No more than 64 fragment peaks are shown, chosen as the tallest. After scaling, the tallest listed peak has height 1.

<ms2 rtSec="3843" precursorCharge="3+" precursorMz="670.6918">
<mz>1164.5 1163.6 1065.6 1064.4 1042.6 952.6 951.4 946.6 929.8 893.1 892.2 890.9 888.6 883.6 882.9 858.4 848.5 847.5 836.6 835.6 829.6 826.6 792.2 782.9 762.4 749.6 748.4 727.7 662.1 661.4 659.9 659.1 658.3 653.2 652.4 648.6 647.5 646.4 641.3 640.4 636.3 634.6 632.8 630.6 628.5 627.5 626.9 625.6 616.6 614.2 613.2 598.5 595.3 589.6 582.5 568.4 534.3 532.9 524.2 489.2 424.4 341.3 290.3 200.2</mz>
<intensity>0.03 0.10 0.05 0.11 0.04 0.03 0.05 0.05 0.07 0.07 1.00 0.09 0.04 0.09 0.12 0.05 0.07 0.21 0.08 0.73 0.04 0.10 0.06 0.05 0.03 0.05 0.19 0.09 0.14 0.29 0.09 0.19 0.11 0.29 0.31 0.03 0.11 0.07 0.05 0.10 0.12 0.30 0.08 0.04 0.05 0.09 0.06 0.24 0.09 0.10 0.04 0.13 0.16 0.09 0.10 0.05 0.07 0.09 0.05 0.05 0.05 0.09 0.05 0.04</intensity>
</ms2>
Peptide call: NLLSEHEQLVVTLEDHK[+6.0201] - very high, 99%
Mods: a heavy SILAC label on K17
Theoretical neutral mass: 2009.0525 Da
Explained intensity: 51%
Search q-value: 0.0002
Source protein: Golgi integral membrane protein 4 (Golim4, D3YVW2)
Residues: 205-221
Precursor neutral mass: 2009.054 Da
Residues whose order the peaks leave open: N1-L2, E7-Q8, E14-D15, H16-K17
Fragment assignments: a(2)+ at 200.2 | y(2)+ at 290.3 | b(3)+ at 341.3 | y(7)++ at 424.4 | b(9)++ at 532.9 | y(4)+ at 534.3 | b(10)++ at 582.5 | y(15)+++ at 595.3 | y(5)+ at 647.5 | y(5)+ iso1 at 648.6 | y(11)++ at 659.1 | y(12)++ at 727.7 | y(6)+ at 748.4 | y(6)+ iso1 at 749.6 | y(13)++ at 792.2 | y(14)-H2O++ at 826.6 | y(7)-H2O+ at 829.6 | y(14)++ at 835.6 | y(7)+ at 847.5 | y(7)+ iso1 at 848.5 | y(15)++ at 892.2 | y(8)+ at 946.6 | b(8)+ at 951.4 | b(8)+ iso1 at 952.6 | b(9)+ at 1064.4 | b(9)+ iso1 at 1065.6 | b(10)+ at 1163.6 | b(10)+ iso1 at 1164.5

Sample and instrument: Sample origin: Mus musculus. Conditions of this sample: strain: TtT/GF; material: cultured cells; silac mix: vehicle (light) and SB431542 TGFβ receptor I inhibitor (heavy); fraction: fraction 5. Peptides were produced with trypsin as the protease. Acquired on LTQ Orbitrap. Fragment m/z values are accurate only to about 0.5.